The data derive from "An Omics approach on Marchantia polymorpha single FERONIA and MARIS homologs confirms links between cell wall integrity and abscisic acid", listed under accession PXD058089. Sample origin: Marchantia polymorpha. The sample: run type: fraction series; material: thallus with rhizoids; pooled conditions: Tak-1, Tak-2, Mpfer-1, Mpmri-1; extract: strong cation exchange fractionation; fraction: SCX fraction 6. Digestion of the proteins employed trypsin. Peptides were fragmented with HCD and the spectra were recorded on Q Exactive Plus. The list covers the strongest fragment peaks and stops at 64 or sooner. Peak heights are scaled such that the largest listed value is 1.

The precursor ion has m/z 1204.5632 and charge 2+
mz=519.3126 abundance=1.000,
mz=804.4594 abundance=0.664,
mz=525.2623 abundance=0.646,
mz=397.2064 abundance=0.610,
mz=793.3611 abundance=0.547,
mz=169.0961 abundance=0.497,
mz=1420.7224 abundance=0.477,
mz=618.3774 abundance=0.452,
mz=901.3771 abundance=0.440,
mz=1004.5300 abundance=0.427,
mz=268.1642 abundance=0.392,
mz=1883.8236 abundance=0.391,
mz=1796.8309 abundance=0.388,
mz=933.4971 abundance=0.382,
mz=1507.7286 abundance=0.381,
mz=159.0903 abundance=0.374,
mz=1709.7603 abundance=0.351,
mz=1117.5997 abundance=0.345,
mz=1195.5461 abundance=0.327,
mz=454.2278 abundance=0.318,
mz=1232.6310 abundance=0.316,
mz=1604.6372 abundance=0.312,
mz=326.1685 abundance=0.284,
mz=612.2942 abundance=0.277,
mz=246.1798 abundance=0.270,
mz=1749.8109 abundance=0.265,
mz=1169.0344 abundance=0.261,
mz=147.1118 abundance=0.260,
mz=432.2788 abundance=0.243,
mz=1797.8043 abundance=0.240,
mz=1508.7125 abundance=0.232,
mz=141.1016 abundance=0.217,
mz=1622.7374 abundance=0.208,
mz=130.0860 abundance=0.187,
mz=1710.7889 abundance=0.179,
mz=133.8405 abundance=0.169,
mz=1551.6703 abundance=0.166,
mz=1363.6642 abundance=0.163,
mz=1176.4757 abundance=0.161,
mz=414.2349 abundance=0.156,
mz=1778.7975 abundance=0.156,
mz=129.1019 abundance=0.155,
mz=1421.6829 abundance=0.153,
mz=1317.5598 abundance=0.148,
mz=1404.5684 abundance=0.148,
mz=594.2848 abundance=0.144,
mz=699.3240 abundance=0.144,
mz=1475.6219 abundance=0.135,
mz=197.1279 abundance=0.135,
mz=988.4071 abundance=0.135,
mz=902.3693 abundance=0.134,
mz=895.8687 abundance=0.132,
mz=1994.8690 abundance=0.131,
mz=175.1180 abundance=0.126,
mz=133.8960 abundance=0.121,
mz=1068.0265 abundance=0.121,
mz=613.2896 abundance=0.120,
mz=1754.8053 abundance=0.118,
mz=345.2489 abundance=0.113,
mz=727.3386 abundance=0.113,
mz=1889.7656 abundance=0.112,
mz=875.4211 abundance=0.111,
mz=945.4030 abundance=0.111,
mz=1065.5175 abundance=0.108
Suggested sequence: APVEQSSSDSGMDLAEWVSSVVK
Assignment confidence: confident, 99%
Lower-ranked matches: none found
PTMs: none | Mass error: -3.9 ppm | Intensity explained: 76% | Bond coverage: 22 of 22 | Observed mass: 2407.112 Da | Order not shown by the fragments: none
Identified fragments:
mz=519.3126 abundance=1.000 id=y5,
mz=804.4594 abundance=0.664 id=y7,
mz=525.2623 abundance=0.646 id=b5,
mz=397.2064 abundance=0.610 id=b4,
mz=793.3611 abundance=0.547 id=unassigned,
mz=169.0961 abundance=0.497 id=b2,
mz=1420.7224 abundance=0.477 id=y13,
mz=618.3774 abundance=0.452 id=y6,
mz=901.3771 abundance=0.440 id=b9,
mz=1004.5300 abundance=0.427 id=y9,
mz=268.1642 abundance=0.392 id=b3,
mz=1883.8236 abundance=0.391 id=y18,
mz=1796.8309 abundance=0.388 id=y17,
mz=933.4971 abundance=0.382 id=y8,
mz=1507.7286 abundance=0.381 id=y14,
mz=159.0903 abundance=0.374 id=W immonium,
mz=1709.7603 abundance=0.351 id=unassigned,
mz=1117.5997 abundance=0.345 id=y10,
mz=1195.5461 abundance=0.327 id=precursor-H2O^2,
mz=454.2278 abundance=0.318 id=int(PVEQ),
mz=1232.6310 abundance=0.316 id=y11,
mz=1604.6372 abundance=0.312 id=b16,
mz=326.1685 abundance=0.284 id=int(PVE),
mz=612.2942 abundance=0.277 id=b6,
mz=246.1798 abundance=0.270 id=y2,
mz=1749.8109 abundance=0.265 id=unassigned,
mz=1169.0344 abundance=0.261 id=y22^2,
mz=147.1118 abundance=0.260 id=y1,
mz=432.2788 abundance=0.243 id=y4,
mz=1797.8043 abundance=0.240 id=unassigned,
mz=1508.7125 abundance=0.232 id=unassigned,
mz=141.1016 abundance=0.217 id=a2,
mz=1622.7374 abundance=0.208 id=y15,
mz=130.0860 abundance=0.187 id=y1-NH3,
mz=1710.7889 abundance=0.179 id=unassigned,
mz=133.8405 abundance=0.169 id=unassigned,
mz=1551.6703 abundance=0.166 id=unassigned,
mz=1363.6642 abundance=0.163 id=y12,
mz=1176.4757 abundance=0.161 id=b12,
mz=414.2349 abundance=0.156 id=unassigned,
mz=1778.7975 abundance=0.156 id=y17-H2O,
mz=129.1019 abundance=0.155 id=y1-H2O,
mz=1421.6829 abundance=0.153 id=unassigned,
mz=1317.5598 abundance=0.148 id=unassigned,
mz=1404.5684 abundance=0.148 id=b14,
mz=594.2848 abundance=0.144 id=b6-H2O,
mz=699.3240 abundance=0.144 id=b7,
mz=1475.6219 abundance=0.135 id=b15,
mz=197.1279 abundance=0.135 id=int(PV),
mz=988.4071 abundance=0.135 id=b10,
mz=902.3693 abundance=0.134 id=unassigned,
mz=895.8687 abundance=0.132 id=unassigned,
mz=1994.8690 abundance=0.131 id=y19-NH3,
mz=175.1180 abundance=0.126 id=unassigned,
mz=133.8960 abundance=0.121 id=unassigned,
mz=1068.0265 abundance=0.121 id=unassigned,
mz=613.2896 abundance=0.120 id=unassigned,
mz=1754.8053 abundance=0.118 id=unassigned,
mz=345.2489 abundance=0.113 id=y3,
mz=727.3386 abundance=0.113 id=unassigned,
mz=1889.7656 abundance=0.112 id=unassigned,
mz=875.4211 abundance=0.111 id=unassigned,
mz=945.4030 abundance=0.111 id=unassigned,
mz=1065.5175 abundance=0.108 id=unassigned